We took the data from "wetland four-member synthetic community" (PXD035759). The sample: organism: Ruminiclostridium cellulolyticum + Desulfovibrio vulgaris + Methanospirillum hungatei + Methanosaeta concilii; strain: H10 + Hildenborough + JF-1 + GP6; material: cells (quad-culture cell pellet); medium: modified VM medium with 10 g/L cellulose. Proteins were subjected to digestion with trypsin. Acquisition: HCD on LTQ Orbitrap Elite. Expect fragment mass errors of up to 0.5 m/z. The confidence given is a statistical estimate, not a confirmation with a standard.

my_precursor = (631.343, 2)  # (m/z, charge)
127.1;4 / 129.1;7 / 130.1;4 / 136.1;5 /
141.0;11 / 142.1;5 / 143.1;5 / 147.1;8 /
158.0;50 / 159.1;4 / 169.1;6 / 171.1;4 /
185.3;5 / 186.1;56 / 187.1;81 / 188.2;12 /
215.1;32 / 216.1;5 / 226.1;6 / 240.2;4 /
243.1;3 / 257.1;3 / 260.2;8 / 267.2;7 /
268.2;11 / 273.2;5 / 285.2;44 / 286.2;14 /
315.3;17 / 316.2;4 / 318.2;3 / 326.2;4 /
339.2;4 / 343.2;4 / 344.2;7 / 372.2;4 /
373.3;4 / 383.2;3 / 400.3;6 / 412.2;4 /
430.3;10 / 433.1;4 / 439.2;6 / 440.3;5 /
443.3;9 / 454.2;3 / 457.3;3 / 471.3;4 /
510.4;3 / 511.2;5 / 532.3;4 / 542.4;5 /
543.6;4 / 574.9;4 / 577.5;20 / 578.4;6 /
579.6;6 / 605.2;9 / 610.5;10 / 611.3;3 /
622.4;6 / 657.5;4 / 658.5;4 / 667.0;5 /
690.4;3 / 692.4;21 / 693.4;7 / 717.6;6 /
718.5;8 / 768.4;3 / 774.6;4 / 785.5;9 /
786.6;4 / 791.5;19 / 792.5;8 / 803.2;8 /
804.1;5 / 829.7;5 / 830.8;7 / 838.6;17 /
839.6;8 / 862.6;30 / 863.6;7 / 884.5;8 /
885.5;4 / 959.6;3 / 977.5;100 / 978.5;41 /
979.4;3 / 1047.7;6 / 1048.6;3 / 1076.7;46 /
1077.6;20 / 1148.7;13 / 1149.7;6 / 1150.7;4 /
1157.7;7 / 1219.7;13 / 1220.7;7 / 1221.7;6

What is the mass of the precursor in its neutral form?
From (m/z − 1.00728) × 2 we get 1260.671 Da.

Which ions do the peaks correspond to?
129.1	y1-H2O
147.1	y1
158.0	a2
169.1	b2-NH3
186.1	b2
257.1	a3
260.2	y2
267.2	b3-H2O
268.2	b3-NH3
285.2	b3
372.2	a4
373.3	y3
383.2	b4-NH3
400.3	b4
430.3	y4
443.3	a5
454.2	b5-NH3
471.3	b5
542.4	a6
577.5	y5
578.4	y5 iso1
692.4	y6
693.4	y6 iso1
791.5	y7
792.5	y7 iso1
862.6	y8
863.6	y8 iso1
959.6	y9-H2O
977.5	y9
978.5	y9 iso1
1076.7	y10
1077.6	y10 iso1

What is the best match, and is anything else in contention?
NAVDAVDFGILK (high)

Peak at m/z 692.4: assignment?
Ion y6 is the peak at m/z 692.4: the last 6 residues (DFGILK), charge 1+.

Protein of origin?
cellulase (Ccel_0429, B8I5Z5, Ruminiclostridium cellulolyticum), residues 588 to 599.

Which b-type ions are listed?
b2, b3, b4 and b5.

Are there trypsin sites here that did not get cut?
There are none.